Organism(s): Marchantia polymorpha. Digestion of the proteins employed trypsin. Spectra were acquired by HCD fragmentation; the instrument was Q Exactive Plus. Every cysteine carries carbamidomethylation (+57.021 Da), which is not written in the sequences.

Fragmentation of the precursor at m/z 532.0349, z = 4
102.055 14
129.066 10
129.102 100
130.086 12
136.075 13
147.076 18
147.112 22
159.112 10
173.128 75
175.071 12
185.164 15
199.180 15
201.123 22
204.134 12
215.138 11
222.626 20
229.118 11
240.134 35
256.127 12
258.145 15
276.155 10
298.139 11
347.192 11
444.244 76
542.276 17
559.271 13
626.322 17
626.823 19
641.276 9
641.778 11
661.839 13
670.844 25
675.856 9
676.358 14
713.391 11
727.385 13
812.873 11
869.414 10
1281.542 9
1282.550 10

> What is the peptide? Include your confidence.
SIEKPIYN(deam)HVTGLLDPAEK (85%)

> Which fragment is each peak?
102.055 → imm E
129.102 → y1-H2O
130.086 → y1-NH3
136.075 → imm Y
147.112 → y1
173.128 → a2
201.123 → b2
222.626 → y4^2+
229.118 → int(LD)
258.145 → y2-H2O
276.155 → y2
298.139 → int(PAE)
347.192 → y3
444.244 → y4
542.276 → b9^2+
559.271 → y5
661.839 → b12-H2O^2+
670.844 → b12^2+
727.385 → b13^2+

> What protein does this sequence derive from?
Phosphoribulokinase (AXG93_4225s1160, A0A176WTE0), residues 184 to 202.

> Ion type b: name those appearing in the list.
b2, b9, b12 and b13.

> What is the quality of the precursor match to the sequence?
Theoretical m/z 532.0348; mass error +0.1 ppm.